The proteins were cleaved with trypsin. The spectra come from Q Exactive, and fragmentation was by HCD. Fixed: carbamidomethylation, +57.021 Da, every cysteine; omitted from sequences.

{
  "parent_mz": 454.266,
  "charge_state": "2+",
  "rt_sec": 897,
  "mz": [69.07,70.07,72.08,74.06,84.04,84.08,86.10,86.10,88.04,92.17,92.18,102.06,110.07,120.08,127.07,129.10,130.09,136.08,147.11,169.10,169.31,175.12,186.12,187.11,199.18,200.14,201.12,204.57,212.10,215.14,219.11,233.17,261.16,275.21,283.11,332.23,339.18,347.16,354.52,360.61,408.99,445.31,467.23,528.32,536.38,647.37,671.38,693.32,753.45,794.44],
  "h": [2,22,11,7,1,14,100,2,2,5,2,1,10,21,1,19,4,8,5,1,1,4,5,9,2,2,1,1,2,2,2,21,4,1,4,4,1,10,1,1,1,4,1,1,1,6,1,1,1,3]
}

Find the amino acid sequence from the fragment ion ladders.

Precursor m/z 454.266, charge 2+, neutral mass 906.517 Da.

The y series is read from the C-terminus and starts from water plus a proton (19.018):
y1 147.11: +128.09 = K
y2 275.21: +128.10 = K
y3 332.23: +57.02 = G
y4 445.31: +113.08 = L/I
y6 647.37: +202.06 = perhaps A + M, or D + S (order unknown)
y7 794.44: +147.07 = F
MH+ minus the last y ion: 113.08 = L/I

Together the steps give LF{202.06}LGKK, with each open stretch written as its mass. Mass does not tell L from I, so L stands for either.

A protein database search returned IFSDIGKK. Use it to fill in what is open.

202.06 = SD (calculated 202.059)
Its calculated mass is 906.517 Da, and the precursor gives 906.517.

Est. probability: 0.99
Fragment matches:
imm K-NH3 84.08
imm L/I 86.10
imm D 88.04
imm F 120.08
y1-H2O 129.10
y1-NH3 130.09
y1 147.11
int. GK 186.12
a2 233.17
b2 261.16
y2 275.21
y3 332.23
y4 445.31
y6 647.37
y7 794.44